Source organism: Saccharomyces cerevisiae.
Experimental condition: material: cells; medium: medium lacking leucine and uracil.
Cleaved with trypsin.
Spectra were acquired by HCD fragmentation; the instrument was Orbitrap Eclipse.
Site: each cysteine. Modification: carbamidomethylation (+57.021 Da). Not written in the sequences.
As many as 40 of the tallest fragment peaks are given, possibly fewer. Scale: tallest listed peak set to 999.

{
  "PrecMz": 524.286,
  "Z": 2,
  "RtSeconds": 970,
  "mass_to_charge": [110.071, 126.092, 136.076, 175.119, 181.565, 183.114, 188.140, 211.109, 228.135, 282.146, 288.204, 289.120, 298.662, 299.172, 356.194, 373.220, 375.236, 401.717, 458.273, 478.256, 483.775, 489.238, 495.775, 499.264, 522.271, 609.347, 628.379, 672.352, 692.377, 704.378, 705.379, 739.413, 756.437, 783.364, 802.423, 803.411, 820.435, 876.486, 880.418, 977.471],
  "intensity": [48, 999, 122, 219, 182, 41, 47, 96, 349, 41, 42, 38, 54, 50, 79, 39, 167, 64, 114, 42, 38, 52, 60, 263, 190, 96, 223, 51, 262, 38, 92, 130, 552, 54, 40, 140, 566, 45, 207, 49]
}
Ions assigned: 175.119 is y1; 288.204 is y2; 375.236 is y3; 522.271 is y4; 692.377 is y5; 820.435 is y6; 495.775 is y7++; 228.135 is b2; 356.194 is b3; 458.273 is y4-CH4SO; 628.379 is y5-CH4SO; 756.437 is y6-CH4SO; 802.423 is y6-H2O; 803.411 is y6-NH3; 401.717 is y6-H2O++; 211.109 is b2-NH3; 126.092 is imm. K(ac)-NH3
Best candidate: GK[+42.0106]QK[+42.0106]M[+15.9949]SLR [90%]
PTMs: acetylation on K2, acetylation on K4 and oxidation on M5 | Formula: C43H78N14O14S | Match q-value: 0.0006 | Order not fixed by the main ion series: none